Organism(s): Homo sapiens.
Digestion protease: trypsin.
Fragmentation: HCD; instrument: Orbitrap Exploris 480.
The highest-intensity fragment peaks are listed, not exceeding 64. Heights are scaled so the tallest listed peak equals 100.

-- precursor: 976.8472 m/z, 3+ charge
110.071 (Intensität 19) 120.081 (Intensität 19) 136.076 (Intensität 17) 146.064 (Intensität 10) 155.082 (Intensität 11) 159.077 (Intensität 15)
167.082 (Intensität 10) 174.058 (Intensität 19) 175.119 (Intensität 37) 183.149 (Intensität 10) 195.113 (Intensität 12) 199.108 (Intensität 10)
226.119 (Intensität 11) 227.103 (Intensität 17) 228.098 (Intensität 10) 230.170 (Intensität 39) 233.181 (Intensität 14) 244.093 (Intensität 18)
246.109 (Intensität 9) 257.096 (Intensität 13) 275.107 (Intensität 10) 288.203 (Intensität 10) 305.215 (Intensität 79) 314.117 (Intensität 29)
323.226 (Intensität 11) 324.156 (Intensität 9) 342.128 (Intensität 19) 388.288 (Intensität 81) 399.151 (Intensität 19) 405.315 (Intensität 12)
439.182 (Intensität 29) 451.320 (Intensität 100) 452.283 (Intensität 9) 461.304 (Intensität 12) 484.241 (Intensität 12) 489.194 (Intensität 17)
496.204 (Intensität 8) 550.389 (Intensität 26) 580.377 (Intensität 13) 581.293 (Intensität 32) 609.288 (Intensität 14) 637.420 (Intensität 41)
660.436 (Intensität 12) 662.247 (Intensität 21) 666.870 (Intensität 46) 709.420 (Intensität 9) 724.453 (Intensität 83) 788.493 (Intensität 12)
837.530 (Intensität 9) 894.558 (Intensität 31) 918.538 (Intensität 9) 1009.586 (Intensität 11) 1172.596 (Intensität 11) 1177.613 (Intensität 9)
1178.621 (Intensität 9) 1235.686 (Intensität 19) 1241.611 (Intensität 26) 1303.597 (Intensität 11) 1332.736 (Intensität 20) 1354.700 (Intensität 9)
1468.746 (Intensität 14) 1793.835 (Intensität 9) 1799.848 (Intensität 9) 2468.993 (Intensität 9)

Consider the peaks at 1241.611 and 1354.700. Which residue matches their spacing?
It works out to 113.089, which fits leucine or isoleucine (L/I) (residue mass 113.084).

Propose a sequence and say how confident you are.
  [Acetyl]-MTGSNEFK[TMTpro]LNQPPEDGISSVK[TMTpro] (99%)

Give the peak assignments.
mz,ion
451.32,y1
724.45,y4
305.22,whole tag
666.87,y10 2+
637.42,y3
894.56,y6
314.12,b3-H2O
439.18,PPED internal
550.39,y2
1241.61,b8
662.25,b6
1332.74,y10
174.06,b1
399.15,PEDG internal
342.13,PED internal
120.08,imm. F
1235.69,y9
244.09,NE internal
227.10,PE internal
159.08,TG internal
1468.75,b10
609.29,PPEDGI internal
580.38,FK[TMTpro] internal
257.10,b2-H2O
660.44,K[TMTpro]LN internal
195.11,PP internal
788.49,K[TMTpro]LNQ internal
226.12,QP internal
1009.59,y7
228.10,TGS-H2O internal
275.11,b2
199.11,PE-CO internal
146.06,a1
324.16,PPE internal
837.53,y5
246.11,TGS internal
1354.70,b9
709.42,EFK[TMTpro] internal
496.20,PPEDG internal

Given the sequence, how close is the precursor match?
Theoretical m/z = 976.8471, thus error = +0.1 ppm.

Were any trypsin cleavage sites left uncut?
Total missed: 1 (after K8).